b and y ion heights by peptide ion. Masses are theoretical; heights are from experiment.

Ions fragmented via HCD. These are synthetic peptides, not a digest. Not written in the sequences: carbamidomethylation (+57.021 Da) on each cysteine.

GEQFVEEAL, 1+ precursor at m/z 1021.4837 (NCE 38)
132.102	6	y1
187.071	63	b2
203.139	4	y2
315.130	100	b3
462.198	22	b4
561.267	3	b5

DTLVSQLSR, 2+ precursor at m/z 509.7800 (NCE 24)
175.119	2	y1
217.082	17	b2
262.151	7	y2
295.666	1	y5^2
330.166	31	b3
345.201	2	y6^2
375.235	5	y3
401.743	11	y7^2
429.234	11	b4
503.294	9	y4
516.266	2	b5
590.326	100	y5
689.394	62	y6
757.409	1	b7
802.478	24	y7

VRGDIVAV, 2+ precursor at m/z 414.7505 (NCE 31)
118.086	45	y1
189.123	40	y2
256.177	2	b2
428.225	63	b4
541.309	100	b5
640.378	77	b6
711.415	35	b7

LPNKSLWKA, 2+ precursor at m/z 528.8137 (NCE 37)
211.144	26	b2
218.150	81	y2
325.187	9	b3
404.229	26	y3
423.745	10	y7^2
453.282	7	b4
472.272	100	y8^2
517.313	9	y4
540.314	38	b5
604.345	25	y5
653.398	12	b6
732.440	33	y6
839.477	17	b7
846.483	44	y7
943.536	35	y8

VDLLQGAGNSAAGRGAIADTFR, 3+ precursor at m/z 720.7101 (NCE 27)
215.103	6	b2
328.187	30	b3
423.235	7	y3
441.271	6	b4
532.286	2	y10^2
567.804	2	y11^2
569.329	3	b5
603.323	2	y12^2
646.839	3	y13^2
703.860	3	y14^2
732.371	24	y15^2
767.890	14	y16^2
796.400	100	y17^2
860.430	81	y18^2
916.972	21	y19^2
973.514	3	y20^2
1031.027	4	y21^2

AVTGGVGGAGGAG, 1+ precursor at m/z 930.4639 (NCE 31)
147.076	5	y2
171.113	9	b2
261.119	22	y4
272.160	7	b3
329.182	7	b4
332.156	10	y5
386.203	87	b5
389.178	22	y6
446.199	100	y7
485.272	36	b6
542.293	18	b7
545.268	22	y8
599.315	28	b8
602.289	24	y9
659.311	31	y10
670.352	28	b9
727.373	19	b10
760.358	32	y11
784.395	18	b11
855.432	19	b12

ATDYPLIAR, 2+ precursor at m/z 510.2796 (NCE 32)
173.092	13	b2
175.119	6	y1
246.156	5	y2
285.192	16	y5^2
288.119	21	b3
359.240	5	y3
366.724	4	y6^2
472.324	8	y4
569.377	100	y5
732.440	26	y6
847.467	32	y7
948.515	1	y8

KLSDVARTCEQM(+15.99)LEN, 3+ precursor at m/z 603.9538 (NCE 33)
133.061	100	y1
242.186	8	b2
262.103	5	y2
329.218	2	b3
375.187	2	y3
385.730	4	b7^2
436.253	1	b8^2
444.245	8	b4
516.269	11	b9^2
543.314	4	b5
580.790	29	b10^2
644.819	73	b11^2
718.337	59	b12^2
770.452	2	b7
774.879	12	b13^2
839.400	7	b14^2
1160.573	4	b10
1288.631	2	b11

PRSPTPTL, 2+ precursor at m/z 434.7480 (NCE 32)
132.102	14	y1
219.627	1	b4^2
233.150	7	y2
254.161	8	b2
270.150	9	b5^2
318.677	16	b6^2
330.202	17	y3
341.193	5	b3
369.201	6	b7^2
539.294	100	b5
737.394	15	b7
771.436	1	y7